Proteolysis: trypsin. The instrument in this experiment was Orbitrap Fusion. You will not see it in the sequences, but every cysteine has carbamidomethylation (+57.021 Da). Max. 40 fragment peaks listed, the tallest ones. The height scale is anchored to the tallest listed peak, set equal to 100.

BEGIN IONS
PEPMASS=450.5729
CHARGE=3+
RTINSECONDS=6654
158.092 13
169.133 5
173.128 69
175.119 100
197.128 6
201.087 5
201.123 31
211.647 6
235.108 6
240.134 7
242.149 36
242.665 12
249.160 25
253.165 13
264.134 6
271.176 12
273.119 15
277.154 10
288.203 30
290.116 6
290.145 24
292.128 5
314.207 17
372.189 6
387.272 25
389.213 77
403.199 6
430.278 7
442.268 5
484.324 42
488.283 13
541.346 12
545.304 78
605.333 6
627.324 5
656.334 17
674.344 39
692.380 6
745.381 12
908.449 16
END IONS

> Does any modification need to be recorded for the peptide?
No, none to report.

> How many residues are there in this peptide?
Residue count: 12.

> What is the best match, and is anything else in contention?
SLIQYAEGVVDR (prob. 99%)

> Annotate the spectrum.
[(175.119, "y1"), (290.145, "y2"), (389.213, "y3"), (488.283, "y4"), (545.304, "y5"), (674.344, "y6"), (745.381, "y7"), (908.449, "y8"), (201.123, "b2"), (314.207, "b3"), (442.268, "b4"), (605.333, "b5"), (158.092, "y1-NH3"), (273.119, "y2-NH3"), (372.189, "y3-NH3"), (656.334, "y6-H2O"), (173.128, "a2"), (201.087, "internal AE"), (235.108, "internal YA"), (242.149, "internal IQ"), (264.134, "internal QY-CO"), (292.128, "internal QY")]

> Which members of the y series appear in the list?
y1, y2, y3, y4, y5, y6, y7 and y8.

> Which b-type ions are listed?
b2, b3, b4 and b5.

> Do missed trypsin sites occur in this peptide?
No site was missed.

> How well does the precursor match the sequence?
The calculated m/z is 450.5735, so the error is -1.3 ppm.